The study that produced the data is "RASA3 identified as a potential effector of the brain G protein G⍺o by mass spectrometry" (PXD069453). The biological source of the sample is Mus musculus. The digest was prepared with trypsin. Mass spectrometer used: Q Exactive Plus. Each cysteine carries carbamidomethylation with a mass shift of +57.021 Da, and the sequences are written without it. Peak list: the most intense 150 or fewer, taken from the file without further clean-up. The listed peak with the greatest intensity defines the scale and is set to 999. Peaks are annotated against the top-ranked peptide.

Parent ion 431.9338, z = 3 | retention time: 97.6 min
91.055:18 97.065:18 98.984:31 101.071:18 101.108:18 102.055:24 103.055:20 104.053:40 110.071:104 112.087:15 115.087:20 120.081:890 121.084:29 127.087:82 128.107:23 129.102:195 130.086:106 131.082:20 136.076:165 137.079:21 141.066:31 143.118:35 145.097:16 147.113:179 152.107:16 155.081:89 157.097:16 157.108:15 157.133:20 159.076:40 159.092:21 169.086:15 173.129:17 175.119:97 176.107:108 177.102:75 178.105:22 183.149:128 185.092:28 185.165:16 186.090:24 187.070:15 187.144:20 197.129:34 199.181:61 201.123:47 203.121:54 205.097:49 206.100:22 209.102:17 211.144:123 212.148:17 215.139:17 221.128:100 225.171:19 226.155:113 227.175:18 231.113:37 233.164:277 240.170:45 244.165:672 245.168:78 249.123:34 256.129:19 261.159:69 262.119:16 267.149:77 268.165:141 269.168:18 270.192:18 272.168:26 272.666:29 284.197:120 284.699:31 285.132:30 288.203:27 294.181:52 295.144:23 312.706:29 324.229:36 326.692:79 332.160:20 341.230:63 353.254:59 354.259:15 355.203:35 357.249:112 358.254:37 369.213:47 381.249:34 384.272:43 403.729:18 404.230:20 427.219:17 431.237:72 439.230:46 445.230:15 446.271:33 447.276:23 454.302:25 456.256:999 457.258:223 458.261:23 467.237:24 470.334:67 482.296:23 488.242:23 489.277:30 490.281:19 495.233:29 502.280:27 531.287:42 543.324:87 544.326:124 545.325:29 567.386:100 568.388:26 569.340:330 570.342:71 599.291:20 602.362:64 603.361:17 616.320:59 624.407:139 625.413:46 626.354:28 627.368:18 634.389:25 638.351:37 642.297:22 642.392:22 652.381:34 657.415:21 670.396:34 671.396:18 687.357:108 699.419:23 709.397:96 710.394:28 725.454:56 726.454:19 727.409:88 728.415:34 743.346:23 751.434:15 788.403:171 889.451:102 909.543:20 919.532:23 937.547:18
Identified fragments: 101.11 [imm(K)]; 112.09 [imm(R-NH3)]; 127.09 [b2-NH3++]; 129.10 [y1-H2O]; 130.09 [y1-NH3]; 131.08 [int TG-CO]; 141.07 [int TG-H2O]; 147.11 [y1]; 155.08 [int GP]; 159.08 [int TG]; 183.15 [int PI-CO]; 187.07 [int AD]; 187.14 [int LT-CO]; 197.13 [int LT-H2O]; 199.18 [int II-CO]; 211.14 [int PI]; 212.15 [int PI M+1]; 215.14 [int LT]; 226.16 [y2-H2O]; 227.18 [int II]; 244.17 [y2]; 245.17 [y2 M+1]; 256.13 [int TGP]; 268.17 [int GPI]; 269.17 [int GPI M+1]; 270.19 [b2]; 284.20 [y5++]; 284.70 [y5++ M+1]; 312.71 [y6++]; 324.23 [int PII]; 326.69 [b6-H2O++]; 341.23 [b3]; 355.20 [b7-H2O++]; 357.25 [y3]; 358.25 [y3 M+1]; 369.21 [int LTGP]; 381.25 [int GPII]; 403.73 [b8-H2O++]; 439.23 [b4-NH3]; 456.26 [b4]; 457.26 [b4 M+1]; 458.26 [b4 M+2]; 470.33 [y4]; 567.39 [y5]; 568.39 [y5 M+1]; 569.34 [b5]; 570.34 [b5 M+1]; 624.41 [y6]; 625.41 [y6 M+1]; 652.38 [b6-H2O]; 699.42 [a7]; 709.40 [b7-H2O]; 710.39 [b7-H2O M+1]; 725.45 [y7]; 726.45 [y7 M+1]; 727.41 [b7]; 728.42 [b7 M+1]; 919.53 [b9-H2O]; 937.55 [b9]
Sequences that fit:
* RLADLTGPIIPK 0.99
Modifications: none
Molecular formula: C59H104N16O16
Monoisotopic mass: 1292.7816 Da
Explained intensity: 54%
Organism: Mus musculus
Precursor neutral mass: 1292.780 Da
Order not shown by the fragments: R1-L2